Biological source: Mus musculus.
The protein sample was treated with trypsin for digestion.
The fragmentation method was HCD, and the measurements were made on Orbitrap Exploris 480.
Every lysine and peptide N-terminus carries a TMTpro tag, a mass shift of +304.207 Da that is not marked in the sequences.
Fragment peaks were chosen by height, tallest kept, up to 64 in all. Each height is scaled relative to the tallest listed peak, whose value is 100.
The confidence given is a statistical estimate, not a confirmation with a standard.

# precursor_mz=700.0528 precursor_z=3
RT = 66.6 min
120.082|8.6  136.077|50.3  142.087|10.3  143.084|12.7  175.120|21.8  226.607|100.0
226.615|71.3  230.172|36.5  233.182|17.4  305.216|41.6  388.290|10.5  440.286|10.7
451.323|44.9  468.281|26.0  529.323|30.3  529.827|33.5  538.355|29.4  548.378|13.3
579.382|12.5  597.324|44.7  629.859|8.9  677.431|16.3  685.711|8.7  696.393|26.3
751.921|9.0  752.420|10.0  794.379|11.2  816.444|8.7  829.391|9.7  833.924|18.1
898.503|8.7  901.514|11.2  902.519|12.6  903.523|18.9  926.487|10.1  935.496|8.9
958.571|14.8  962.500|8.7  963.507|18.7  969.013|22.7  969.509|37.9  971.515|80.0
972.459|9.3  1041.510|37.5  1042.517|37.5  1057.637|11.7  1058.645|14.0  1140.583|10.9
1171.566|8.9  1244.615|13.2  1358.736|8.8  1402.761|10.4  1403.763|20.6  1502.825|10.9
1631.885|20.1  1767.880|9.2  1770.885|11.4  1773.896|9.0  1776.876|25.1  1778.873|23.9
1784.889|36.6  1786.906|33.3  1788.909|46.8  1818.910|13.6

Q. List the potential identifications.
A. YEVTEDVYTSRK (prob. 0.98)

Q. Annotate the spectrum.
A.
136.077,immonium Y
305.216,tag ion
440.286,a1
451.323,y1
468.281,b1
529.323,y6++
529.827,y6++ 13C
597.324,b2
677.431,y3-NH3
696.393,b3
926.487,b5
958.571,y5
1041.510,b6
1042.517,b6 13C
1057.637,y6
1058.645,y6 13C
1140.583,b7
1402.761,y9

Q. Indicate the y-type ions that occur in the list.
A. y1, y5, y6 and y9.

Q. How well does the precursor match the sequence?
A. +6.0 ppm, based on a calculated m/z of 700.0486.

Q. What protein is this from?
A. DCC-interacting protein 13-alpha (Appl1, Q8K3H0), residues 161 to 172 (not unique: other genes encoding it, 1).